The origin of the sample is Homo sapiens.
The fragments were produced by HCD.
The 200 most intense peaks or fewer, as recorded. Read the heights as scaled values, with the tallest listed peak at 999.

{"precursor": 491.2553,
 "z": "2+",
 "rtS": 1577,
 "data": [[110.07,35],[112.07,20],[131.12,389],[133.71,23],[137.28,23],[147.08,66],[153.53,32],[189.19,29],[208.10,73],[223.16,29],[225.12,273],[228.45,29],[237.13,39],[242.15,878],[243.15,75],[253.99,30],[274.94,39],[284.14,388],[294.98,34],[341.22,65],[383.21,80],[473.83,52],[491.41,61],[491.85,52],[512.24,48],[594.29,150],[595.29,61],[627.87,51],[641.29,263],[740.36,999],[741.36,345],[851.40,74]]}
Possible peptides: {"LQVEEVHQ": 0.99}
Monoisotopic mass: 980.4927 Da; Intensity explained: 76%; Cleavages seen: 6 of 7; From protein: Diablo IAP-binding mitochondrial protein (DIABLO, Q9NR28)
Marked peaks: {"740.36": "y6", "242.15": "b2", "284.14": "y2", "741.36": "y6 iso1", "225.12": "b2-NH3", "641.29": "y5", "383.21": "y3", "243.15": "b2 iso1", "851.40": "y7-NH3", "147.08": "y1", "341.22": "b3", "512.24": "y4", "237.13": "internal VH", "110.07": "imm. H"}